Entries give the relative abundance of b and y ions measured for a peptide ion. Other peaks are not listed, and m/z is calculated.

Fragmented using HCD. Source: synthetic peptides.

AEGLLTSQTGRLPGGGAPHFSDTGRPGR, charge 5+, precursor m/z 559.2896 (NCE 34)
> 175.119:133 <y1>
> 201.087:727 <b2>
> 258.108:789 <b3>
> 322.185:817 <y6^2>
> 329.193:148 <y3>
> 371.193:165 <b4>
> 377.188:111 <y10^3>
> 409.539:328 <y11^3>
> 423.215:67 <y8^2>
> 471.232:22 <y14^3>
> 484.277:22 <b5>
> 496.749:247 <y9^2>
> 522.590:152 <y16^3>
> 565.279:169 <y10^2>
> 613.805:449 <y11^2>
> 631.326:341 <y19^3>
> 643.363:141 <y6>
> 649.323:36 <y12^2>
> 665.009:713 <y20^3>
> 706.345:73 <y14^2>
> 707.695:477 <y21^3>
> 717.359:39 <b22^3>
> 734.856:155 <y15^2>
> 736.705:1000 <y22^3>
> 758.390:52 <y7>
> 770.388:990 <y23^3>
> 783.382:285 <y16^2>
> 808.083:211 <y24^3>
> 845.422:59 <y8>
> 992.491:57 <y9>

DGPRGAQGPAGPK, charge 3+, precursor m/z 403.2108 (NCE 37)
> 147.113:217 <y1>
> 173.056:115 <b2>
> 235.142:224 <y5^2>
> 244.166:893 <y2>
> 277.638:97 <b6^2>
> 301.187:1000 <y3>
> 372.224:576 <y4>
> 469.277:555 <y5>
> 483.231:82 <b5>
> 518.288:158 <y11^2>
> 526.298:857 <y6>
> 554.268:301 <b6>
> 654.357:62 <y7>
> 682.327:63 <b7>
> 739.348:126 <b8>

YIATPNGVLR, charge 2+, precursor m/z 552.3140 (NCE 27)
> 175.119:18 <y1>
> 277.155:388 <b2>
> 288.203:10 <y2>
> 328.198:70 <y6^2>
> 348.192:127 <b3>
> 378.722:30 <y7^2>
> 444.293:13 <y4>
> 449.239:77 <b4>
> 470.782:9 <y9^2>
> 558.336:13 <y5>
> 655.389:498 <y6>
> 756.436:198 <y7>
> 827.473:1000 <y8>
> 940.557:31 <y9>

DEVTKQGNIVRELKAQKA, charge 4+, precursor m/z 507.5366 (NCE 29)
> 209.126:10 <y4^2>
> 218.150:32 <y2>
> 245.077:433 <b2>
> 329.716:62 <y6^2>
> 344.145:39 <b3>
> 417.246:40 <y4>
> 442.933:10 <y12^3>
> 521.822:85 <y9^2>
> 528.318:172 <y14^3>
> 545.341:12 <y5>
> 562.000:583 <y15^3>
> 578.364:46 <y10^2>
> 595.023:1000 <y16^3>
> 635.385:31 <y11^2>
> 638.037:36 <y17^3>
> 646.697:30 <b17^3>
> 663.896:115 <y12^2>
> 685.357:39 <b12^2>
> 727.926:154 <y13^2>
> 791.973:50 <y14^2>
> 842.497:12 <y15^2>
> 872.411:15 <b8>

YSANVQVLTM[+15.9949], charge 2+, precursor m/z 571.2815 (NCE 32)
> 166.053:1000 <y1>
> 251.103:82 <b2>
> 267.101:634 <y2>
> 380.185:80 <y3>
> 436.183:38 <b4>
> 479.253:23 <y4>
> 535.251:48 <b5>
> 663.310:40 <b6>
> 762.378:26 <b7>
> 875.462:513 <b8>
> 976.510:130 <b9>